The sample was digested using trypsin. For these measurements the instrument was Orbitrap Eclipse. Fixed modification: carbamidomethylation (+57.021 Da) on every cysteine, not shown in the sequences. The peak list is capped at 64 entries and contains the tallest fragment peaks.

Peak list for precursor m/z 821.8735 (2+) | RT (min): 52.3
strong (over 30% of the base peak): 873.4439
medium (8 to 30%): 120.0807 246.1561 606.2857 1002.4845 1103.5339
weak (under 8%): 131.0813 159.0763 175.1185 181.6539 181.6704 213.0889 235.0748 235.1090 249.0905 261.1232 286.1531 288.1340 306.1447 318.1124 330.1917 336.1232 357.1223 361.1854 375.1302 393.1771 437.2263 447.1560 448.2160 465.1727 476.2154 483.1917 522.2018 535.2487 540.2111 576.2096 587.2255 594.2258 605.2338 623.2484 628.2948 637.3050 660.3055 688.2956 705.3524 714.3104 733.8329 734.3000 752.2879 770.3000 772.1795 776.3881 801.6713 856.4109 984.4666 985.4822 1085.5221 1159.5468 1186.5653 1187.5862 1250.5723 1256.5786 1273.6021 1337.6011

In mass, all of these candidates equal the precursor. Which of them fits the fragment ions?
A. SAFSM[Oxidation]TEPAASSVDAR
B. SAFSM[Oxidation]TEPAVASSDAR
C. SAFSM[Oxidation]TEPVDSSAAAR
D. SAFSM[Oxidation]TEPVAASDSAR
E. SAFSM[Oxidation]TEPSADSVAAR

Option: B; peptide: SAFSM[Oxidation]TEPAVASSDAR. How many b and y ions match? 16 for A, 19 for B, 14 for C, 17 for D and 14 for E.

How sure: firm, 99%
Fragment ions: immonium F 120.0807, a2 131.0813, b2 159.0763, y1 175.1185, internal SM[Oxidation] 235.0748, internal FS 235.1090, y2 246.1561, internal M[Oxidation]T 249.0905, b3-H2O 288.1340, b3 306.1447, internal SM[Oxidation]T-H2O 318.1124, internal SM[Oxidation]T 336.1232, y3 361.1854, b4 393.1771, y9++ 437.2263, y4 448.2160, b5-CH4SO 476.2154, internal FSM[Oxidation]T 483.1917, b5-H2O 522.2018, y5 535.2487, b5 540.2111, y6 606.2857, b6-H2O 623.2484, y13-H2O++ 660.3055, y7 705.3524, y14-H2O++ 733.8329, b7-H2O 752.2879, b7 770.3000, y8 776.3881, y9-NH3 856.4109, y9 873.4439, y10-H2O 984.4666, y10 1002.4845, y11-H2O 1085.5221, y11 1103.5339, y12-CH4SO 1186.5653, y12 1250.5723, y13-CH4SO 1273.6021, y13 1337.6011